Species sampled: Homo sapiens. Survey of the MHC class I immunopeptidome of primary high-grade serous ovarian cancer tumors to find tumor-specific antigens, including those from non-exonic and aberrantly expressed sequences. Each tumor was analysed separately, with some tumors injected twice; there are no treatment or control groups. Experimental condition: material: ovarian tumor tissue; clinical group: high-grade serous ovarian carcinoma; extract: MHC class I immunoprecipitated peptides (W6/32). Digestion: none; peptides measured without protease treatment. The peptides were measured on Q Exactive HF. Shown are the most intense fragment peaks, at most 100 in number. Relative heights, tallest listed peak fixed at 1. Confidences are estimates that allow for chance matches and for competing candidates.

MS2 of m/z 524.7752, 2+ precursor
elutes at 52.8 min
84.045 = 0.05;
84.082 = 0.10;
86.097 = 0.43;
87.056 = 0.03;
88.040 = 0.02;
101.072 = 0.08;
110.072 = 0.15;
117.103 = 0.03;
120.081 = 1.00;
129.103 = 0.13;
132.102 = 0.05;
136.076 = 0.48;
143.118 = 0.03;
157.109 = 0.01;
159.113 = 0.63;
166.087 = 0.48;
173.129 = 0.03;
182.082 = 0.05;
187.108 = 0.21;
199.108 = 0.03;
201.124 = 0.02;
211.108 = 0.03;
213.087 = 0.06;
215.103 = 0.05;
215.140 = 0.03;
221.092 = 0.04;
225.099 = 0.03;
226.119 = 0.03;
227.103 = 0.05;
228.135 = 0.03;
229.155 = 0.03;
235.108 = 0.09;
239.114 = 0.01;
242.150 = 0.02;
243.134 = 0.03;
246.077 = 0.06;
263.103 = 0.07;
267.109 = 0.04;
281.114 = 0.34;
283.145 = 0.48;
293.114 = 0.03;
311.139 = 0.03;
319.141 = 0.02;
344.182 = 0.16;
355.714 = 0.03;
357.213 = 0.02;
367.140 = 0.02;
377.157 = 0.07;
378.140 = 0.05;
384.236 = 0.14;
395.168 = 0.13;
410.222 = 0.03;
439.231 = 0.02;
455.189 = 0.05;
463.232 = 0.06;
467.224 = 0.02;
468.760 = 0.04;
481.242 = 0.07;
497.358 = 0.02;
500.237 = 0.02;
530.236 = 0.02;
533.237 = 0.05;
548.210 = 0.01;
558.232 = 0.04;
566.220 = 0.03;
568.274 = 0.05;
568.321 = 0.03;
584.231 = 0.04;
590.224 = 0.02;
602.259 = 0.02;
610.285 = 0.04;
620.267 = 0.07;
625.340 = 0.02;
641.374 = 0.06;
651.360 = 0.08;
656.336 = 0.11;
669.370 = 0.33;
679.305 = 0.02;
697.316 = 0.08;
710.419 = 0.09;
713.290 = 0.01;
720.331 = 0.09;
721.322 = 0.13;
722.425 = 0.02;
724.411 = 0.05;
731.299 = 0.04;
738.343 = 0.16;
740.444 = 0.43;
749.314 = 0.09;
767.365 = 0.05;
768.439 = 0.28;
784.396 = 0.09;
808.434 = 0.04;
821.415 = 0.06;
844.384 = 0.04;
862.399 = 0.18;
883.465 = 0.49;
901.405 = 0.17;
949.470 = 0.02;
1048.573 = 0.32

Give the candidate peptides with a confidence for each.
VQRPSTVDF
P(correct): 99%

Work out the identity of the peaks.
| m/z | ion |
|---|---|
| 120.081 | Imm-F |
| 883.465 | b8 |
| 166.087 | y1 |
| 740.444 | a7 |
| 281.114 | y2 |
| 669.370 | b6 |
| 768.439 | b7 |
| 384.236 | b3 |
| 651.360 | b6-H2O |
| 101.072 | Imm-Q |
| 263.103 | y2-H2O |
| 821.415 | y7 |
| 641.374 | a6 |
| 84.045 | Imm-Q-NH3 |
| 228.135 | b2 |
| 211.108 | b2-NH3 |
| 568.321 | b5 |
| 88.040 | Imm-D |
| 500.237 | internal PSTVD |
| 949.470 | y8 |

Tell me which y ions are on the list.
y1, y2, y7 and y8.

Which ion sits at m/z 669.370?
m/z 669.370 is identified as b6, representing the first 6 residues (VQRPST), charge 1+.